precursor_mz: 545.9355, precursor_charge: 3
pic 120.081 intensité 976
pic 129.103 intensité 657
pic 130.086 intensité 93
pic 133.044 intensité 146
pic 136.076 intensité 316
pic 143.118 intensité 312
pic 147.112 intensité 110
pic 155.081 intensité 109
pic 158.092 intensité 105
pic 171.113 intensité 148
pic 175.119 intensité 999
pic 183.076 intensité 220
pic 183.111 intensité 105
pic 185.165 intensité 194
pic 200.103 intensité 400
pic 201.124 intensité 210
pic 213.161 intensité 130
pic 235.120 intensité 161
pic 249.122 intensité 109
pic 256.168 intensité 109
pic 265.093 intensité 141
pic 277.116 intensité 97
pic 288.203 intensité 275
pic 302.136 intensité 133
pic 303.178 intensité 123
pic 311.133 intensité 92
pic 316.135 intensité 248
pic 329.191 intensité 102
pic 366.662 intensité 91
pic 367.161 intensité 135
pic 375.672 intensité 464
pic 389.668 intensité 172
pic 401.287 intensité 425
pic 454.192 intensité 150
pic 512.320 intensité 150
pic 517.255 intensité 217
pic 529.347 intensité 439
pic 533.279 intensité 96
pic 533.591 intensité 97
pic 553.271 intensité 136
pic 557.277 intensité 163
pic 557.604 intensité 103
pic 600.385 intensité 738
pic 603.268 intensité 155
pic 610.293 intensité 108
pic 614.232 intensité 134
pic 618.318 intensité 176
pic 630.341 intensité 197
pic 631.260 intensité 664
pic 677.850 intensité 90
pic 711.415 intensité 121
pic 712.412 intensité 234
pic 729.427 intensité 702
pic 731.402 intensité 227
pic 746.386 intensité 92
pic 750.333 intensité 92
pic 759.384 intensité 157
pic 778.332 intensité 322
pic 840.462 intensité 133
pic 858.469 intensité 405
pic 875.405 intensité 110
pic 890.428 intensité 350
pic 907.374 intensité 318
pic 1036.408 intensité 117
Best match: C(cam)GRQEFEEAQLLR
Match probability: 99%
Elemental formula: C68H110N22O23S; Theoretical neutral mass: 1634.7835 Da; Bonds covered: 8 of 12; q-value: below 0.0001; Source protein: Uncharacterized protein (FRAAL3289, Q0RKM4); Observed mass: 1634.785 Da
Labelled peaks:
  120.081 immonium F
  133.044 a1
  158.092 y1-NH3
  175.119 y1
  200.103 AQ internal
  249.122 EF-CO internal
  277.116 EF internal
  288.203 y2
  316.135 b5²⁺
  389.668 b6²⁺
  401.287 y3
  454.192 b7²⁺
  512.320 y4-NH3
  529.347 y4
  600.385 y5
  603.268 a5
  614.232 b5-NH3
  631.260 b5
  711.415 y6-H2O
  729.427 y6
  750.333 a6
  778.332 b6
  840.462 y7-H2O
  858.469 y7
  907.374 b7
  1036.408 b8

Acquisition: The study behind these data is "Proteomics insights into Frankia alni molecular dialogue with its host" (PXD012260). The sample analysed here came from Frankia alni ACN14a. The sample: strain: ACN14a. Digestion enzyme: trypsin. MS used: Q Exactive.